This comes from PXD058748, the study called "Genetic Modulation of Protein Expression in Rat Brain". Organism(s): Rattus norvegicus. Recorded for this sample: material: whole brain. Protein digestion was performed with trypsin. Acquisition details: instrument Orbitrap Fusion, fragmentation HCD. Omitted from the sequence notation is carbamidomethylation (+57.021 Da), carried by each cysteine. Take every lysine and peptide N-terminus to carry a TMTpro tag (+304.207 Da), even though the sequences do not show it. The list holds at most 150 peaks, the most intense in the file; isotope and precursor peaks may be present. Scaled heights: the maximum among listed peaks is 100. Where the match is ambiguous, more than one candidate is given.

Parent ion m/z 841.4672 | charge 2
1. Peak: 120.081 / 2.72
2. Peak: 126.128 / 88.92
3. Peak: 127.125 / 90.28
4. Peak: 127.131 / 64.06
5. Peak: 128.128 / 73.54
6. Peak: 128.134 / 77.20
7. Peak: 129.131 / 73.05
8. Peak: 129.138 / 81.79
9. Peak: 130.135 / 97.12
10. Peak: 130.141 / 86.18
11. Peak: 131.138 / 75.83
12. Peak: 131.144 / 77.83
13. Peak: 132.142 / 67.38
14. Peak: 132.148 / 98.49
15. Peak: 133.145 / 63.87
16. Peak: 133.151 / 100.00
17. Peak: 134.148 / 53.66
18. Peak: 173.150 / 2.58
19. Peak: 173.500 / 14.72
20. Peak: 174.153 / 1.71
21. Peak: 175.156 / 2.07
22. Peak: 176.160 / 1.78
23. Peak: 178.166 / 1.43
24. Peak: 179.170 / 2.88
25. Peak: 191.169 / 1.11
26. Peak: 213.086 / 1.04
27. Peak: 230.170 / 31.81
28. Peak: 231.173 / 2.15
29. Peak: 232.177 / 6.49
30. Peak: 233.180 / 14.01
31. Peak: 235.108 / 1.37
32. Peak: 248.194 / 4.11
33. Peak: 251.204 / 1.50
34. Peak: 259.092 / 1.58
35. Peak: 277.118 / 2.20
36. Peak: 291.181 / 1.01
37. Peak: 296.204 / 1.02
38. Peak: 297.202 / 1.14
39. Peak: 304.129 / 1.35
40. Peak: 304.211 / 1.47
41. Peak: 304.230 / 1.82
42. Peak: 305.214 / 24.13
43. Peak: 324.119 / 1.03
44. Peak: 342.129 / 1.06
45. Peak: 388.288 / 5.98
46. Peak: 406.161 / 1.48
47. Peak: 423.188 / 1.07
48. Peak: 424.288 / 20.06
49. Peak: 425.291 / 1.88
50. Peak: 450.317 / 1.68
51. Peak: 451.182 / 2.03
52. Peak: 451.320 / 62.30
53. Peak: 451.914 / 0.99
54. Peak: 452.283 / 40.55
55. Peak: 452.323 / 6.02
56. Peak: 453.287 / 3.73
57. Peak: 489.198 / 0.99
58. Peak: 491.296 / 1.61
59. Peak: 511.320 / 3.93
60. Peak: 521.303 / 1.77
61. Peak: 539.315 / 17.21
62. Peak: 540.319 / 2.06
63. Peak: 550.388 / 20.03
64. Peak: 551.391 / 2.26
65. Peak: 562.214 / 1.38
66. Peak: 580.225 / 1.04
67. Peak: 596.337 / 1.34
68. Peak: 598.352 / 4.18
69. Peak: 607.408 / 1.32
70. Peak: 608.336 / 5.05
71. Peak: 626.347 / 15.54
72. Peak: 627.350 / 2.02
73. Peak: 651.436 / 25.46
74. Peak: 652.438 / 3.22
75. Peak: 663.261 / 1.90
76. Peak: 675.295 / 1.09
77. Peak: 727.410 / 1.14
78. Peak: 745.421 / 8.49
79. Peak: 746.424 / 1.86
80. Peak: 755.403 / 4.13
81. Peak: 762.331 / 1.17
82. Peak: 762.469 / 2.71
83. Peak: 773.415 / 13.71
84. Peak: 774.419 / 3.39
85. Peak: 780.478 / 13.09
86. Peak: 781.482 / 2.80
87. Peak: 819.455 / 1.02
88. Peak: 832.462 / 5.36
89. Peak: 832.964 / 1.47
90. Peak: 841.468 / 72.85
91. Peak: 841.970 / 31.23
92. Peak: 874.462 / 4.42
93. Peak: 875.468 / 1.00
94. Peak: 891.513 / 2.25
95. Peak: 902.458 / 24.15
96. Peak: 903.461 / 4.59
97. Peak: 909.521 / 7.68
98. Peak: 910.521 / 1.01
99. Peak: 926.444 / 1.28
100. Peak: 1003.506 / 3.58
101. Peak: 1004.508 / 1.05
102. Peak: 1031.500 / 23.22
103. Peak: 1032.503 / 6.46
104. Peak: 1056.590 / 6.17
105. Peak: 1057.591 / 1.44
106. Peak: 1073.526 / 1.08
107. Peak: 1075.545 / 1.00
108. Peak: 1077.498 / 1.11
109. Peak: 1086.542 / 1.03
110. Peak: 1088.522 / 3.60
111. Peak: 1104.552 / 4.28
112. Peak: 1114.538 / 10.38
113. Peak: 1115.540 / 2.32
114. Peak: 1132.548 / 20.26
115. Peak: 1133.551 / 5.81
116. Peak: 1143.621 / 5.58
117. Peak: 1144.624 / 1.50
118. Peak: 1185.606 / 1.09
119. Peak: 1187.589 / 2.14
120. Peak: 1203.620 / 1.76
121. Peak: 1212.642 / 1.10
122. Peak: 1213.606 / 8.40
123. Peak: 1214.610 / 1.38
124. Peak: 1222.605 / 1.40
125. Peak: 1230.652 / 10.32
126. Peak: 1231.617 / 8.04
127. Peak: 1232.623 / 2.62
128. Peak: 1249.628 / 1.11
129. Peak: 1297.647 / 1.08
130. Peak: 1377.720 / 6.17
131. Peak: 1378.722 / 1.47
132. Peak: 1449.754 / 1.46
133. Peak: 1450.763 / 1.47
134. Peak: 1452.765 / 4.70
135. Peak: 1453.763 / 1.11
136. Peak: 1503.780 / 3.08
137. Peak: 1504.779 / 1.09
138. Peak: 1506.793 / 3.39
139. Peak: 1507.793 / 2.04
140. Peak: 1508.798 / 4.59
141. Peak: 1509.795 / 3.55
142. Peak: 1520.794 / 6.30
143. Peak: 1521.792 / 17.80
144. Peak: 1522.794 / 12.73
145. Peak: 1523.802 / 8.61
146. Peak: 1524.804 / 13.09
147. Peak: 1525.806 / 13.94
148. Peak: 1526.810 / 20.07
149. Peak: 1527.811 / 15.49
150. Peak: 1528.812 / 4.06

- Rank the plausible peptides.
  1. FSSFEETVK: secure, 99%

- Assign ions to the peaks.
  y1 = 451.320 | y2 = 550.388 | y3 = 651.436 | y4 = 780.478 | y5 = 909.521 | y6 = 1056.590 | y7 = 1143.621 | y8 = 1230.652 | b1 = 452.283 | b2 = 539.315 | b3 = 626.347 | b4 = 773.415 | b5 = 902.458 | b6 = 1031.500 | b7 = 1132.548 | b8 = 1231.617 | y4-H2O = 762.469 | y5-H2O = 891.513 | y8-H2O = 1212.642 | b2-H2O = 521.303 | b3-H2O = 608.336 | b4-H2O = 755.403 | b7-H2O = 1114.538 | b8-H2O = 1213.606 | a1 = 424.288 | a2 = 511.320 | a3 = 598.352 | a4 = 745.421 | a5 = 874.462 | a6 = 1003.506 | a7 = 1104.552 | a8 = 1203.620 | precursor-H2O^2+ = 832.462 | precursor^2+ = 841.468 | internal-SF = 235.108 | internal-EE = 259.092 | internal-FE = 277.118 | internal-FEE = 406.161 | internal-SSFE = 451.182 | F immonium = 120.081 | whole tag = 305.214 | reporter ion = 126.128 | reporter ion = 127.125 | reporter ion = 127.131 | reporter ion = 128.128 | reporter ion = 128.134 | reporter ion = 129.131 | reporter ion = 129.138 | reporter ion = 130.135 | reporter ion = 130.141 | reporter ion = 131.138 | reporter ion = 131.144 | reporter ion = 132.142 | reporter ion = 132.148 | reporter ion = 133.145 | reporter ion = 133.151 | reporter ion = 134.148 | a1 isotope = 425.291 | y1 isotope = 452.323 | b1 isotope = 453.287 | b2 isotope = 540.319 | y2 isotope = 551.391 | b3 isotope = 627.350 | y3 isotope = 652.438 | a4 isotope = 746.424 | b4 isotope = 774.419 | y4 isotope = 781.482 | precursor-H2O^2+ isotope = 832.964 | precursor^2+ isotope = 841.970 | a5 isotope = 875.468 | b5 isotope = 903.461 | y5 isotope = 910.521 | a6 isotope = 1004.508 | b6 isotope = 1032.503 | y6 isotope = 1057.591 | b7-H2O isotope = 1115.540 | b7 isotope = 1133.551 | y7 isotope = 1144.624 | b8-H2O isotope = 1214.610 | b8 isotope = 1232.623

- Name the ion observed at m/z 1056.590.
  The signal at m/z 1056.590 is annotated y6: the last 6 residues (FEETVK), charge 1+.

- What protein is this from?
  Receptor-type tyrosine-protein phosphatase zeta (Ptprz1, Q62656), residues 163 to 171.